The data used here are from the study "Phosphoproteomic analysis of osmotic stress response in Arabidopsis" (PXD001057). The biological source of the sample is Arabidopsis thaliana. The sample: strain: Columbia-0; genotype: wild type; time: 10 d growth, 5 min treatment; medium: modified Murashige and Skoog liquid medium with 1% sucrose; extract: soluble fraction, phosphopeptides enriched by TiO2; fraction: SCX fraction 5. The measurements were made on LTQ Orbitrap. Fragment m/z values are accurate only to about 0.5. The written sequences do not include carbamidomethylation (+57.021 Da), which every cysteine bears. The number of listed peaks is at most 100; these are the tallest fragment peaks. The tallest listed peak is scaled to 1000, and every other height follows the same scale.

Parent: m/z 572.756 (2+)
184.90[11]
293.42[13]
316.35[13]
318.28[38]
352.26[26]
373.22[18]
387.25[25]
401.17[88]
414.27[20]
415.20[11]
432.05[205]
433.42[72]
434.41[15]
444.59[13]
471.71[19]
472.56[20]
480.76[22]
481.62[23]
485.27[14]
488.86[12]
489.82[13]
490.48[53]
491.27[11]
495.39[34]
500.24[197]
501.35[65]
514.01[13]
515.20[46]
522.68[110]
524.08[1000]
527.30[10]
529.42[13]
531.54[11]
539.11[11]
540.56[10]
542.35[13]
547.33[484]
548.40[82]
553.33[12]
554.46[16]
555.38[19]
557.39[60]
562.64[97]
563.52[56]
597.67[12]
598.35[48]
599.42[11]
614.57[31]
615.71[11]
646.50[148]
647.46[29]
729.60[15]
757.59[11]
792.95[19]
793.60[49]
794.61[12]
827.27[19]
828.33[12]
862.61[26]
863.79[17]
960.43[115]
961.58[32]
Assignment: ALS[Phospho]FVGGN[Deamidated]GGGK
Estimated confidence: secure
PTMs: phosphorylation on S3 and deamidation on N8; Cleavages seen: 7 of 11; Residues whose order the peaks leave open: A1-L2, G9-K12
Marked peaks: 318.28 [y_4+], 352.26 [b_3+], 401.17 [b_4-H3PO4+], 432.05 [y_10-H3PO4++], 433.42 [y_5+], 434.41 [y_5+ iso1], 480.76 [y_10++], 490.48 [y_6+], 500.24 [b_5-H3PO4+], 501.35 [b_5-H3PO4+ iso1], 524.08 [precursor-H3PO4++], 547.33 [y_7+], 548.40 [y_7+ iso1], 557.39 [b_6-H3PO4+], 598.35 [b_5+], 599.42 [b_5+ iso1], 614.57 [b_7-H3PO4+], 615.71 [b_7-H3PO4+ iso1], 646.50 [y_8+], 647.46 [y_8+ iso1], 793.60 [y_9+], 794.61 [y_9+ iso1], 862.61 [y_10-H3PO4+], 863.79 [y_10-H3PO4+ iso1], 960.43 [y_10+], 961.58 [y_10+ iso1]